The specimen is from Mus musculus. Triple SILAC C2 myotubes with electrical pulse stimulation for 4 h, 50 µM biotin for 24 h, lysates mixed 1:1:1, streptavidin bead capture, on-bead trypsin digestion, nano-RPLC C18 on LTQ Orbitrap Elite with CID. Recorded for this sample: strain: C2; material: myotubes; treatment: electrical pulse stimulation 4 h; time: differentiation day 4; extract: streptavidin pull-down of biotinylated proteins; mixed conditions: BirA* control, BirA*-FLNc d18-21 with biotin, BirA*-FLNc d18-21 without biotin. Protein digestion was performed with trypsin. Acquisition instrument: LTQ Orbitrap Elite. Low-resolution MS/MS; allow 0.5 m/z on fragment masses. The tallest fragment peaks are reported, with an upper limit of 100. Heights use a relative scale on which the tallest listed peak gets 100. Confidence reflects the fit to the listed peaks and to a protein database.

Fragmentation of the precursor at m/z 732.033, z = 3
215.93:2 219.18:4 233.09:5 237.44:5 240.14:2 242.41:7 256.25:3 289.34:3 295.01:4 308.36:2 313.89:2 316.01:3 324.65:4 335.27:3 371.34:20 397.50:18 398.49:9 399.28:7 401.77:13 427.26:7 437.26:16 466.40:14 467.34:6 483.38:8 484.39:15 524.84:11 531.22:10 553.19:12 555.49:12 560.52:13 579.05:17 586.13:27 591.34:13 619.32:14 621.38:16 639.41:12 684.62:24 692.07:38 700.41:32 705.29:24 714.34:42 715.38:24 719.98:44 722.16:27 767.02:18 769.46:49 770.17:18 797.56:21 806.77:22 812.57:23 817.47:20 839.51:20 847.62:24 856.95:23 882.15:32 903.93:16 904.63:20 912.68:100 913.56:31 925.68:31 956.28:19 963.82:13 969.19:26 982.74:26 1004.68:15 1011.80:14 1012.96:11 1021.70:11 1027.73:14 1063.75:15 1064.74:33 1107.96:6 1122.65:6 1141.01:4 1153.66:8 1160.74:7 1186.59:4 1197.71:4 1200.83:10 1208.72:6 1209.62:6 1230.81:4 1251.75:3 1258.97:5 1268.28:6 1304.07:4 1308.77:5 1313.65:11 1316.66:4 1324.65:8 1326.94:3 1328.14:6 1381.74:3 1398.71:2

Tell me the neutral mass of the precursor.
2193.077 Da, the result of (m/z minus 1.00728) times 3.

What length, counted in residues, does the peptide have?
It contains 19 residues.

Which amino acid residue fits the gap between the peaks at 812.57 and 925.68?
The gap amounts to 113.11; the matching residue is leucine or isoleucine (L/I) at residue mass 113.08.

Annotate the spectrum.
y3 +SEK(+8.01) at 371.34; y4 +I at 484.39; y6 +TV at 684.62; y7 +Q at 812.57; y8 +L at 925.68; y12 at 1398.71; b12^2 at 692.07; b14^2 +QT at 806.77; b16^2 +VI at 912.68; y4-H2O at 466.40; b10-H2O at 1122.65; b14-H2O^2 at 797.56; b17^2 or y17-H2O^2 at 956.28; b18-H2O^2 or b9 at 1011.80

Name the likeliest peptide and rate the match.
HQQASFPSQEELQTVISEK(+8.01)
Confidence in the match: 98%